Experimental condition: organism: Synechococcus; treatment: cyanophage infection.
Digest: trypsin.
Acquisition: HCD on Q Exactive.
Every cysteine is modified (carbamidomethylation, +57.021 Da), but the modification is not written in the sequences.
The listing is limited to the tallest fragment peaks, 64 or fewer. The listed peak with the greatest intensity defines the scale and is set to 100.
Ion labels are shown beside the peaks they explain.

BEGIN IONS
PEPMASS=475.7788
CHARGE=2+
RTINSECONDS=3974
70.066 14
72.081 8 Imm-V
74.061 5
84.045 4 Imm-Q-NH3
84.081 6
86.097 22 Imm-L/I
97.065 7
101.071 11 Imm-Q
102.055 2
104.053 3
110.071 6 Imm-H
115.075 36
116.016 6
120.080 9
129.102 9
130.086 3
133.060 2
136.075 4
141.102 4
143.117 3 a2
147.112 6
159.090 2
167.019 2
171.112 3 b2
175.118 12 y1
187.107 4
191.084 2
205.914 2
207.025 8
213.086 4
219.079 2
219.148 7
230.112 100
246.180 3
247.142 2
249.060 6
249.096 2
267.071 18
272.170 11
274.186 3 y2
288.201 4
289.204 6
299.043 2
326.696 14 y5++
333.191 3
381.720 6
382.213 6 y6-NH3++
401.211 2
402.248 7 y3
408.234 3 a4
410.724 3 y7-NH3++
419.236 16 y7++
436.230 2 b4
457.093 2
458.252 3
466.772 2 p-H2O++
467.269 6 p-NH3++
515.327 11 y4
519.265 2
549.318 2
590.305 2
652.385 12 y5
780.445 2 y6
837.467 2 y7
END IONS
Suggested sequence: LGQHLQVR
Confidence in the match: 99%
Alternatives: -
Modified residues: none | Chemical formula: C41H71N15O11 | Precursor error: -2.8 ppm | Precursor neutral mass: 949.543 Da | Order not fixed by the main ion series: none